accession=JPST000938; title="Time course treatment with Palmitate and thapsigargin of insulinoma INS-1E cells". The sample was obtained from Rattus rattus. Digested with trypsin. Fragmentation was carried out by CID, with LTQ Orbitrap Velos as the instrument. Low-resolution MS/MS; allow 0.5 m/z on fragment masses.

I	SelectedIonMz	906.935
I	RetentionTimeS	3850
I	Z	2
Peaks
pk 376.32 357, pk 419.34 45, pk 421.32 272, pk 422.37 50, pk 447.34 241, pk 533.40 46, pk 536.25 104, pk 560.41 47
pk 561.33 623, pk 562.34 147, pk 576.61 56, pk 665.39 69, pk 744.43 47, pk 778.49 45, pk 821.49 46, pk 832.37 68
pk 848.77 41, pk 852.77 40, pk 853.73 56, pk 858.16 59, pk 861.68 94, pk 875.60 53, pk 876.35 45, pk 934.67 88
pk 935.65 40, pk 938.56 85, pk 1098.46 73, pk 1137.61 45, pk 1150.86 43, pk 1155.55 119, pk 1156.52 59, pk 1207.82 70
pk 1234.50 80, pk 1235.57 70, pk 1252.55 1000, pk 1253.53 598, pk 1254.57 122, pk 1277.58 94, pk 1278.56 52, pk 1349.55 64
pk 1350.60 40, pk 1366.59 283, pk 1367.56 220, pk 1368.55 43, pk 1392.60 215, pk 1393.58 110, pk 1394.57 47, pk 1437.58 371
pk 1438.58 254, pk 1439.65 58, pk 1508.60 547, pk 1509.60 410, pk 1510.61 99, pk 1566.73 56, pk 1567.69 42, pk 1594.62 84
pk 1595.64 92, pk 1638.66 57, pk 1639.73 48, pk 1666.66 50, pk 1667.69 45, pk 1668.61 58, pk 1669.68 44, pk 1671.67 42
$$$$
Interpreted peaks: b1 at 376.32, a2 at 419.34, y3 at 421.32, y3+i at 422.37, b2 at 447.34, a3 at 533.40, y4 at 536.25, b3 at 561.33, b3+i at 562.34, y5 at 665.39, y6 at 778.49, y7 at 938.56, y8 at 1098.46, y9-H2O at 1137.61, y9 at 1155.55, y9+i at 1156.52, y10-H2O at 1234.50, y10 at 1252.55, y10+i at 1253.53, b9 at 1277.58, b9+i at 1278.56, y11-NH3 at 1349.55, y11-NH3+i at 1350.60, y11 at 1366.59, y11+i at 1367.56, b10 at 1392.60, b10+i at 1393.58, y12 at 1437.58, y12+i at 1438.58, b12 at 1638.66, b12+i at 1639.73
Best hit: (itraq8)-AANPGC(cam)C(cam)LEDFVR (prob. 0.99)
Modifications: an iTRAQ 8-plex tag on the N-terminus, carbamidomethylation on C6 and carbamidomethylation on C7
Theoretical neutral mass: 1811.8601 Da
Share of listed intensity explained: 68%
Bonds covered: 11 of 12
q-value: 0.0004
Observed mass: 1811.855 Da
Residues the ladder does not order: F11-V12